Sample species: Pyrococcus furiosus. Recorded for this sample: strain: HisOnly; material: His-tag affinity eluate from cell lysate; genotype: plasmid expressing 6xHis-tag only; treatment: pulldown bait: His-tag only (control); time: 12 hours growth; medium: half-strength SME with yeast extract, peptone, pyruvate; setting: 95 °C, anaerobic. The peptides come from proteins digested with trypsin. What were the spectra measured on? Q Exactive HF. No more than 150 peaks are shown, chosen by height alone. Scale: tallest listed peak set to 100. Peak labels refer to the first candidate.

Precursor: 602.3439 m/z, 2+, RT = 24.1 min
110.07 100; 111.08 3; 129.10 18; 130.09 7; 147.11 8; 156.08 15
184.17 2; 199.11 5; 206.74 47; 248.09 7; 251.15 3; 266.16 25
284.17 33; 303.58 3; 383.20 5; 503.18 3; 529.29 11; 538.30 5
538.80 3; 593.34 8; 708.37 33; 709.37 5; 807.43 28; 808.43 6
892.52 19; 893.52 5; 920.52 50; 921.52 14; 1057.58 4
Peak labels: y1 +K 147.11 | y2 +H 284.17 | b6 807.43 | b7 +I 920.52 | b8 +H 1057.58 | b8²⁺ 529.29 | y1-H2O 129.10 | y1-NH3 130.09 | y2-H2O 266.16 | a7 892.52 | precursor-H2O²⁺ 593.34 | immonium H 110.07 | immonium H 13C 111.08 | b6 13C 808.43 | b7 13C 921.52
Candidates, best first:
- RRVM[Oxidation]FTIHK (90%)
PTMs: oxidation on M4 | Molecular formula: C53H90N18O12S | Monoisotopic mass: 1202.6706 Da | Precursor error: +2.2 ppm | Intensity explained: 70% | Bonds covered: 3 of 8 | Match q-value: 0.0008 | From protein: Uncharacterized protein (PFDSM3638_09785, A0A5C0XRX7) | Residues: 98-106 | Organism: Pyrococcus furiosus